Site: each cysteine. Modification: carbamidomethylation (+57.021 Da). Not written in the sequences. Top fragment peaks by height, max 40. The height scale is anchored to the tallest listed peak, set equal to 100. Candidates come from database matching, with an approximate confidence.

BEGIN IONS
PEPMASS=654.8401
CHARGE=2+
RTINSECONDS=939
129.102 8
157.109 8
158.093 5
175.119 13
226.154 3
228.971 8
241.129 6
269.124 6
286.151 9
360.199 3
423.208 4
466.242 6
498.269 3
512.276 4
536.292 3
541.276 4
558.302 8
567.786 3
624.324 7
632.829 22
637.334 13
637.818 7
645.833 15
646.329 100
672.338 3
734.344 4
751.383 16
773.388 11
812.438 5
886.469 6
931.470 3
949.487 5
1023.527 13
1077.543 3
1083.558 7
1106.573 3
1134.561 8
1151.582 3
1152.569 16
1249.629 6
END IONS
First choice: REHLTNPTQGR
Conf.: 0.99
Mods: none | Precursor mass error: -2.9 ppm | Bond coverage: 9 of 10 | Neutral mass: 1307.666 Da | Stretches of unproven order: P7-T8
Peak annotations:
175.119,y1
360.199,y3
558.302,y5
672.338,y6
773.388,y7
886.469,y8
1023.527,y9
512.276,y9^2+
1152.569,y10
286.151,b2
423.208,b3
536.292,b4
637.334,b5
751.383,b6
949.487,b8
1077.543,b9
1134.561,b10
567.786,b10^2+
157.109,y1-H2O
158.093,y1-NH3
541.276,y5-NH3
269.124,b2-NH3
734.344,b6-NH3
931.470,b8-H2O
466.242,b8-H2O^2+
1106.573,a10
645.833,precursor-H2O^2+
646.329,precursor-NH3^2+

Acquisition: Sample conditions: organism: Metallosphaera javensis and Candidatus Micrarchaeota ARM-1; material: whole cells; treatment: co-culture with symbiont ARM-1. The proteins were cleaved with trypsin. Acquisition details: instrument Orbitrap Exploris 480, fragmentation HCD.